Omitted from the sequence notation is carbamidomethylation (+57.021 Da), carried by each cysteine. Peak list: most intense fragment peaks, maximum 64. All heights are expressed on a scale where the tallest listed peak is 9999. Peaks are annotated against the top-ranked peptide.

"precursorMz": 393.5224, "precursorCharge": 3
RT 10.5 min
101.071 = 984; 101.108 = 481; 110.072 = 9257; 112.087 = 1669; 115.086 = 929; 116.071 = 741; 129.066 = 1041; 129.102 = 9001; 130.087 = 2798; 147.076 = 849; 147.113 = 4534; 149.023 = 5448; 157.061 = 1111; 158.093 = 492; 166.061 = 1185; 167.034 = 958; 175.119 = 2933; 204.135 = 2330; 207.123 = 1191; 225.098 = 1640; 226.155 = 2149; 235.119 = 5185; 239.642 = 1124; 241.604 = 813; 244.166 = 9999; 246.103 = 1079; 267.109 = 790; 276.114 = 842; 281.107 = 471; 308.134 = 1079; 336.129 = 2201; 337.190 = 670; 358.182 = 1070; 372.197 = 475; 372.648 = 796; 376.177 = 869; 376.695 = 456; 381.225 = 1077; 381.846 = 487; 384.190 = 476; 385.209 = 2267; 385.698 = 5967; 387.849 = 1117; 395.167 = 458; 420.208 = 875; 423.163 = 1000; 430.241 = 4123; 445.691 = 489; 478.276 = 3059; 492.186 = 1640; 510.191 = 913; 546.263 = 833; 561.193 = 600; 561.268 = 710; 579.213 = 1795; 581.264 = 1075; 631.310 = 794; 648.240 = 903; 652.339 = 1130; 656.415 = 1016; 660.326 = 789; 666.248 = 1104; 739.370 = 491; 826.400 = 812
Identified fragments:
244.166	y2
110.072	immonium H
129.102	y1-H2O
147.113	y1
478.276	y4
130.087	y1-NH3
336.129	b3-NH3
226.155	y2-H2O
652.339	y6
239.642	y4^2+
387.849	prec-NH3^3+
381.225	y3
423.163	b4-NH3
101.071	a1
510.191	b5-NH3
826.400	y8
739.370	y7
101.108	immonium K
Peptide: QSHSSSSPHPK (secure)
Modified residues: none
Chemical formula: C48H75N17O18
Monoisotopic mass: 1177.5476 Da
Precursor error: -1.9 ppm
Bond coverage: 7 of 10
Source protein: Serine/arginine repetitive matrix protein 2 (SRRM2, Q9UQ35)
Observed mass: 1177.545 Da

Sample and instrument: Sample source (organism): Homo sapiens. Experimental condition: material: cell line; strain: A2780CP70. Protease used: trypsin. MS2 fragmentation method: HCD.